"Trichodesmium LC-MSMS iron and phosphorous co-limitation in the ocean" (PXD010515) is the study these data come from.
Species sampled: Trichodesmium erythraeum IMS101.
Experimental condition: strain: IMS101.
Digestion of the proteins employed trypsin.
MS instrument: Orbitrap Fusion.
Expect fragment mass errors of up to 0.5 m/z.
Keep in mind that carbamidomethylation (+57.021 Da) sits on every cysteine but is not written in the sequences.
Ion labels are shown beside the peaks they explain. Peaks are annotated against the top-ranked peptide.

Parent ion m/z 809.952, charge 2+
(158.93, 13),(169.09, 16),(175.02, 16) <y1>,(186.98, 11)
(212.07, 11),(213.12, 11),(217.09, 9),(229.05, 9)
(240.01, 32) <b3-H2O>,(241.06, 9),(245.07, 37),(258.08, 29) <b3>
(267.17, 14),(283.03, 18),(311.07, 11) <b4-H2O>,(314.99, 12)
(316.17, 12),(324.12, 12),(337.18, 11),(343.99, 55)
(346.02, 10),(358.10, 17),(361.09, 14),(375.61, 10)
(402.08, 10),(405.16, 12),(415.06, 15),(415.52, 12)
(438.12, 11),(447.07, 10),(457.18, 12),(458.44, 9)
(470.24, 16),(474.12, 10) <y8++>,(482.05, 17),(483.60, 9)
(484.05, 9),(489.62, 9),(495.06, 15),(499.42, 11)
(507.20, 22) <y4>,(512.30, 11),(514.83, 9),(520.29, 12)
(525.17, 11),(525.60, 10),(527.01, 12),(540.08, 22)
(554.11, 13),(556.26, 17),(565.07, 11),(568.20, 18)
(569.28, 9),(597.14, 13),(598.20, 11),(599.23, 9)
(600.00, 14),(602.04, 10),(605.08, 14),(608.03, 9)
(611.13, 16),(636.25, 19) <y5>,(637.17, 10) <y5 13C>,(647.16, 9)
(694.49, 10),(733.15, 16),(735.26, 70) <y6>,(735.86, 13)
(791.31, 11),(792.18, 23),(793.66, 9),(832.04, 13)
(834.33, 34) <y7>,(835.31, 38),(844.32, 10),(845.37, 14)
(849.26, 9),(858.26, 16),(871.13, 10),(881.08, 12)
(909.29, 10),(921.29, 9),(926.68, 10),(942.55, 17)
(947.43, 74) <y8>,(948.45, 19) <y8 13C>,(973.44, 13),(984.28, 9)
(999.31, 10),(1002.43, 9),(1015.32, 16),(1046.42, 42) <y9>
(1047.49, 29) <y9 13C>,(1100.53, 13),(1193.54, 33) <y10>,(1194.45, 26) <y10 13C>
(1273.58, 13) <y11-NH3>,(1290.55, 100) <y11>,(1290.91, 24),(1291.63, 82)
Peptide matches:
#1 VGTAPFVLVVEAFNR, secure, 99%
Molecular formula: C76H119N19O20
Calculated mass: 1617.8879 Da
From protein: Transketolase-like (Tery_0721, Q118C1)
Order not fixed by the main ion series: V1-T3, A12-N14